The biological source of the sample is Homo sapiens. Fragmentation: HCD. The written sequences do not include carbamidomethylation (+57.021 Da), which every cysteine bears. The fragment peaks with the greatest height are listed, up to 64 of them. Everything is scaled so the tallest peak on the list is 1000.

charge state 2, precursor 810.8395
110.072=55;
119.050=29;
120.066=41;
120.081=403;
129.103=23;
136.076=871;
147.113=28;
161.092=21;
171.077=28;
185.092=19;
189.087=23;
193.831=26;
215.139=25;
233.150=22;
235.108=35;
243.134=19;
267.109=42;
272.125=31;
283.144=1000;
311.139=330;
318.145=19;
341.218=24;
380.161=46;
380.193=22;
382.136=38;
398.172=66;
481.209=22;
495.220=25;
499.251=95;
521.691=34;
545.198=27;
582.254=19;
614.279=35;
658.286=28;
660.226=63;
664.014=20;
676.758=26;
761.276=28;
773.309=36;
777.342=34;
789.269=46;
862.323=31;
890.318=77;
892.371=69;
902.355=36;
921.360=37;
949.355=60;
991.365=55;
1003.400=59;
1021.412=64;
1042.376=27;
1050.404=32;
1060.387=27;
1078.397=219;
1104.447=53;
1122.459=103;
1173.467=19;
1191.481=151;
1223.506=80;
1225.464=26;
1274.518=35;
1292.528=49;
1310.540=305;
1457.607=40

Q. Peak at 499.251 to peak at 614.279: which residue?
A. The match is aspartate (D): gap 115.028, residue mass 115.027.

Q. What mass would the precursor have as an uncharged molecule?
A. 1619.664 Da [(m/z − 1.00728) × 2].

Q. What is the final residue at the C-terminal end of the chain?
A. Threonine (T)

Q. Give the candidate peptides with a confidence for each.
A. YFSTTEDYDHEIT
Estimated probability: 0.99
Other candidates: none in contention

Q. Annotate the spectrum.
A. 283.144 -> a2, 136.076 -> immonium Y, 120.081 -> immonium F, 311.139 -> b2, 1310.540 -> y11, 1122.459 -> y9, 499.251 -> y4, 1223.506 -> y10, 892.371 -> y7, 398.172 -> b3, 1021.412 -> y8, 1003.400 -> y8-H2O, 110.072 -> immonium H, 1104.447 -> y9-H2O, 1292.528 -> y11-H2O, 380.161 -> b3-H2O, 267.109 -> internal-HE, 120.066 -> y1, 1457.607 -> y12, 382.136 -> internal-DHE, 235.108 -> internal-FS, 614.279 -> y5, 777.342 -> y6, 171.077 -> internal-ST-H2O, 545.198 -> internal-YDHE, 495.220 -> internal-DHEI, 215.139 -> y2-H2O, 189.087 -> internal-ST, 481.209 -> b4-H2O, 380.193 -> internal-HEI, 233.150 -> y2, 161.092 -> internal-ST-CO, 582.254 -> b5-H2O, 243.134 -> internal-EI